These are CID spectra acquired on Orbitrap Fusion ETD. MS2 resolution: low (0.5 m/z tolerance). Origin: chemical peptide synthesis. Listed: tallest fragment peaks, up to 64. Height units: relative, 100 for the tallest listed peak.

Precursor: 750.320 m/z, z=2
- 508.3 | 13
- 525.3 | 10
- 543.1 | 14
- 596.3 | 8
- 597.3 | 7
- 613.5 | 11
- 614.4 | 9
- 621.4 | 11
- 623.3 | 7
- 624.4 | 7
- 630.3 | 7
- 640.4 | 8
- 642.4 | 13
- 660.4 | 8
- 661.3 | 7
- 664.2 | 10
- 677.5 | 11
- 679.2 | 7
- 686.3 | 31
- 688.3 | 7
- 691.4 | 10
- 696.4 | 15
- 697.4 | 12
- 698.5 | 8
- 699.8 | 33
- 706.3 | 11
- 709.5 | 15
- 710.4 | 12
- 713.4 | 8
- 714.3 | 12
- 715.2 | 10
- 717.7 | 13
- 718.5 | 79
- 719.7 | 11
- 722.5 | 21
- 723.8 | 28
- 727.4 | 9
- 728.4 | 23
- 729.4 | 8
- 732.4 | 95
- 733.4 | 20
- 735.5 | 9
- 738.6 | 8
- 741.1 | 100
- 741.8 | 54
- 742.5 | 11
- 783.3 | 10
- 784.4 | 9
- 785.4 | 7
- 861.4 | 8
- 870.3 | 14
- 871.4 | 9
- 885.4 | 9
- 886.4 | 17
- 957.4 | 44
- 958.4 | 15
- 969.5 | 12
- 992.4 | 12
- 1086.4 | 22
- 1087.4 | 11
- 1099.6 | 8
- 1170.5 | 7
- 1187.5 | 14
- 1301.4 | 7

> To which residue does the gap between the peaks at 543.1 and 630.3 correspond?
The difference is 87.2, which corresponds to serine (S), residue mass 87.0.

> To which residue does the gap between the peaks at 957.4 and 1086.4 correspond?
The distance between the peaks is 129.0, which fits the residue mass of glutamate (E), 129.0.

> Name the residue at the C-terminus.
It is lysine (K).

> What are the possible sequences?
TPNTESSC(cam)DLM(ox)TK 0.99

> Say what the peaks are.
{"508.3": "y4", "543.1": "b5", "623.3": "y5", "630.3": "b6", "699.8": "y12(2+)", "741.1": "p-18(2+)", "783.3": "y6", "870.3": "y7", "871.4": "y7 iso1", "957.4": "y8", "958.4": "y8 iso1", "992.4": "b9", "1086.4": "y9", "1170.5": "y10-17", "1187.5": "y10", "1301.4": "y11"}

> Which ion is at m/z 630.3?
It is b6 at m/z 630.3: the first 6 residues (TPNTES), charge 1+.

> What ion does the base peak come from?
Ion p-18(2+) is the peak at m/z 741.1: the whole peptide after loss of water.